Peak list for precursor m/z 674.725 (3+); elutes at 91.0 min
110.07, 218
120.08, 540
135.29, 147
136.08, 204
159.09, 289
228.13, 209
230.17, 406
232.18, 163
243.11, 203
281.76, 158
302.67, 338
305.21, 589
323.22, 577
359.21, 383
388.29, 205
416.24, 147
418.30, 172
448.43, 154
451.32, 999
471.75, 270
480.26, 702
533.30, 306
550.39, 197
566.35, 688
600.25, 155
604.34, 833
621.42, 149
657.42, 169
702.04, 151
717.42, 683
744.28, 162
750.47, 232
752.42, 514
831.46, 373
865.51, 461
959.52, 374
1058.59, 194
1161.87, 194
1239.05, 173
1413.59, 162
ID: (+304.21)-NNALNQVVLWDK(+304.21)
Confidence: very high
Close rivals: none close
Mods: a TMTpro tag on the N-terminus and a TMTpro tag on K12; Formula: C79[13C]14H150N20[15N]4O25; Theoretical neutral mass: 2021.1555 Da; Bonds covered: 10 of 11; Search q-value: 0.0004; Source protein: Signal peptidase complex subunit 3 (SPCS3, P61009); Organism: Homo sapiens; Neutral mass: 2021.153 Da
Fragment matches: {"159.09": "immonium W", "228.13": "internal LN", "243.11": "internal NQ", "305.21": "whole tag", "451.32": "y1", "533.30": "b2", "566.35": "y2", "604.34": "b3", "717.42": "b4", "752.42": "y3", "831.46": "b5", "865.51": "y4", "959.52": "b6", "1058.59": "b7"}

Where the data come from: The biological source of the sample is Homo sapiens. Protease used: trypsin. The fragmentation method was HCD, and the measurements were made on Orbitrap Exploris 480.